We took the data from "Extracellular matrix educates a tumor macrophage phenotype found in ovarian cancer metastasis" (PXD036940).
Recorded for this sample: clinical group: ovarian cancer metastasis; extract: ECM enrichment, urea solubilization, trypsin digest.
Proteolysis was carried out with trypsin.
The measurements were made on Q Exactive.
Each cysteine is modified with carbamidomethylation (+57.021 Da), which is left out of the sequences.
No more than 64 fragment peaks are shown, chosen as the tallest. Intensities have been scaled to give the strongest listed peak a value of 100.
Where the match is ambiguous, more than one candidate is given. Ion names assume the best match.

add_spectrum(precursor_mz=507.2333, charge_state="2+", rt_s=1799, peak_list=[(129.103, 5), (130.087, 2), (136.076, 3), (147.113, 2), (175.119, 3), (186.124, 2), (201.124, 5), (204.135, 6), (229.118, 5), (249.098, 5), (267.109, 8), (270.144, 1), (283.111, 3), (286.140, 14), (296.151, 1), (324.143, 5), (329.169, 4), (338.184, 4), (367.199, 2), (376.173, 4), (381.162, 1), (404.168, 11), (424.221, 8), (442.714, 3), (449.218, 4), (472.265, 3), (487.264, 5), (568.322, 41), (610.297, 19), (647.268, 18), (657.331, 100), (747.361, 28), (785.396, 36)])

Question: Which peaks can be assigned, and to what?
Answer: 147.113 = y1 +K; 204.135 = y2 +G; 367.199 = y3 +Y; 424.221 = y4 +G; 610.297 = y5 +W; 747.361 = y6 +H; 442.714 = y7^2 +H; 267.109 = b2 +(+42.01)-SH; 404.168 = b3 +H; 647.268 = b5 +WG; 324.143 = b5^2; 129.103 = y1-18; 130.087 = y1-17; 186.124 = y2-18; 249.098 = b2-18; 376.173 = a3; 136.076 = immonium Y

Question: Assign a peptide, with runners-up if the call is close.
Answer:
  (+42.01)-SHHWGYGK (0.99)

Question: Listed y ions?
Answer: y1, y2, y3, y4, y5, y6 and y7.